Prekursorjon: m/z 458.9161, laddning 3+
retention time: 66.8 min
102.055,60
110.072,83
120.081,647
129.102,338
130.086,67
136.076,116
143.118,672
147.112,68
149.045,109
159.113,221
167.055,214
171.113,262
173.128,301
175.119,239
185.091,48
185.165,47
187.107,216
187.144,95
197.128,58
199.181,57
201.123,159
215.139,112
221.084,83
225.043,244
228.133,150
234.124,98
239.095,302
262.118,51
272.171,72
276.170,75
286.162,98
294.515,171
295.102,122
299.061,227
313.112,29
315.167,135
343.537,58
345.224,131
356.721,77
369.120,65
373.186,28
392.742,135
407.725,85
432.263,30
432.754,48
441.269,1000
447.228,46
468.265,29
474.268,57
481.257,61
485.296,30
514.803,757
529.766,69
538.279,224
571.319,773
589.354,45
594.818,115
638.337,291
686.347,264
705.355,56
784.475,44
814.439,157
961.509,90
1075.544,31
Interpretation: VSLNFKDPEAVR
Match probability: 0.99
PTMs: none | Matched intensity: 37% | Backbone bonds with an ion: 10 of 11 | From protein: RNA N(6)-adenosine-methyltransferase METTL16 (Mettl16, Q9CQG2) | Taxon: Mus musculus
Fragment ions:
175.119 y(1)+
345.224 y(3)+
474.268 y(4)+
571.319 y(5)+
286.162 y(5)++
686.347 y(6)+
814.439 y(7)+
407.725 y(7)++
961.509 y(8)+
481.257 y(8)++
1075.544 y(9)+
538.279 y(9)++
594.818 y(10)++
638.337 y(11)++
187.107 b(2)+
529.766 y(9)-NH3++
159.113 a(2)+
315.167 int(SLN)
102.055 imm. E
120.081 imm. F

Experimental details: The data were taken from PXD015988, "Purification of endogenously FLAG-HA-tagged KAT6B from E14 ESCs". The sample material stems from Mus musculus. The sample: strain: E14 embryonic stem cells; material: nuclear extract; genotype: endogenous N-terminal FLAG-HA-tagged Kat6b; treatment: FLAG affinity purification, bait KAT6B; extract: anti-FLAG pull-down eluate, in-gel trypsin digest. The proteins underwent trypsin digestion. Mass spectrometer: Orbitrap Fusion Lumos. Fragmentation method: HCD.